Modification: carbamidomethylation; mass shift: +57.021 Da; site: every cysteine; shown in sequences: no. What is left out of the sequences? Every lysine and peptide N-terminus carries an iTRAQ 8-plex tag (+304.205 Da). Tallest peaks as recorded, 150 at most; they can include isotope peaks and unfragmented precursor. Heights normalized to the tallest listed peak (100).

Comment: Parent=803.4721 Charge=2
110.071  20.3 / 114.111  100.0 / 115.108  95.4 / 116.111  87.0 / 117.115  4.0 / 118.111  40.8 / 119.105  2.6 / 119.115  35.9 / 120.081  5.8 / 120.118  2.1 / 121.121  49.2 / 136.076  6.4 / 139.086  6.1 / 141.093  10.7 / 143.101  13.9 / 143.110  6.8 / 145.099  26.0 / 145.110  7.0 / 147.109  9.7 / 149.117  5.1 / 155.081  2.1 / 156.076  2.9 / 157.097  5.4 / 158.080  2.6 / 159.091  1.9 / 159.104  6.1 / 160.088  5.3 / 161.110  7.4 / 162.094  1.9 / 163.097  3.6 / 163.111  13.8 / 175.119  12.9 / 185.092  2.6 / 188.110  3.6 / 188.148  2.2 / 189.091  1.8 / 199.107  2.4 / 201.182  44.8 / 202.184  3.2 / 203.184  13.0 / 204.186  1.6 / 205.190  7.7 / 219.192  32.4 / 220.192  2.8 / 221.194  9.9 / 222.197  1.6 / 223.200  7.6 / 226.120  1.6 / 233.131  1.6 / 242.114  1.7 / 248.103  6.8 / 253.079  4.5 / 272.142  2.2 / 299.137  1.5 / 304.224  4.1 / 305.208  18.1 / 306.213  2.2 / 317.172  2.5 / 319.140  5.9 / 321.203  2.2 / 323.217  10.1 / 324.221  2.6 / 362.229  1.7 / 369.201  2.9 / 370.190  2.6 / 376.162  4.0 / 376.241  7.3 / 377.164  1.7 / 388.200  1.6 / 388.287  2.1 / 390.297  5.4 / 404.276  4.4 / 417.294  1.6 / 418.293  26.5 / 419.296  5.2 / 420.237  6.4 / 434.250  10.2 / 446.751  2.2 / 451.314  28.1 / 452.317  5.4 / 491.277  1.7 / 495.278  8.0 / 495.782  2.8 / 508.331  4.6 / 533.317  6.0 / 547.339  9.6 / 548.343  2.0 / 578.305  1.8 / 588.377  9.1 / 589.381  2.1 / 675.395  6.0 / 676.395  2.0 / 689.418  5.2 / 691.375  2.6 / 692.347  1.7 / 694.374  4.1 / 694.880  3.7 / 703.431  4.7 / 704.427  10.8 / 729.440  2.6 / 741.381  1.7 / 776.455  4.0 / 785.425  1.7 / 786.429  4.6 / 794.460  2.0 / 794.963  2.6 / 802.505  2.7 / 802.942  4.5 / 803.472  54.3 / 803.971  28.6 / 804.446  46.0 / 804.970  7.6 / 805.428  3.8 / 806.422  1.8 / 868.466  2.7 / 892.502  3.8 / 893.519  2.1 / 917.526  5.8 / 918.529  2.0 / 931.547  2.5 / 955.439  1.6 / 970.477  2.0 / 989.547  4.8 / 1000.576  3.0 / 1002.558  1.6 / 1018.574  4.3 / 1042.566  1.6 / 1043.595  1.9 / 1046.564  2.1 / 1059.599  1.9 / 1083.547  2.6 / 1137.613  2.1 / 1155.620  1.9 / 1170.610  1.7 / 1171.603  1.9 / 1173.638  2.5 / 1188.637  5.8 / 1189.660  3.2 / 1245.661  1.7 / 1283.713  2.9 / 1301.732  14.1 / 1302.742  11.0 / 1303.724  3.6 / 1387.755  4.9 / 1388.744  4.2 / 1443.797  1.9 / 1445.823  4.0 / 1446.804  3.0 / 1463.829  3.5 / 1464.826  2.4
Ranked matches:
#1 IEQELTHK	98%
Chemical formula: C57[13C]14H120N18[15N]2O21
Calculated mass: 1604.9347 Da
Share of listed intensity explained: 53%
Bonds covered: 6 of 7
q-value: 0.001
Protein: Cullin-1 (C7M84_013778, A0A423SV94)
Precursor neutral mass: 1604.930 Da
Assigned peaks:
y1+	451.314
y2+	588.377
y3+	689.418
y5+	931.547
y6+	1059.599
y7+	1188.637
b1+	418.293
b2+	547.339
b3+	675.395
b5+	917.526
b6+	1018.574
b7+	1155.620
b7++	578.305
y6-NH3+	1042.566
y7-NH3+	1171.603
b4-H2O+	786.429
b6-H2O+	1000.576
b7-H2O+	1137.613
a1+	390.297
parent-H2O++	794.460
parent-NH3++	794.963
parent++	803.472
immonium H	110.071
tag ion	305.208
reporter ion	114.111
reporter ion	115.108
reporter ion	116.111
reporter ion	117.115
reporter ion	118.111
reporter ion	119.105
reporter ion	119.115
reporter ion	120.118
reporter ion	121.121
tag ion iso1	306.213
b1+ iso1	419.296
y1+ iso1	452.317
b2+ iso1	548.343
y2+ iso1	589.381
b3+ iso1	676.395
parent++ iso1	803.971
b5+ iso1	918.529

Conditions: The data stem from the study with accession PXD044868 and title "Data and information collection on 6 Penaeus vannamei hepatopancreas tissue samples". The sample comes from Penaeus vannamei. The proteins had been digested by trypsin. Analysis was carried out on Q Exactive HF.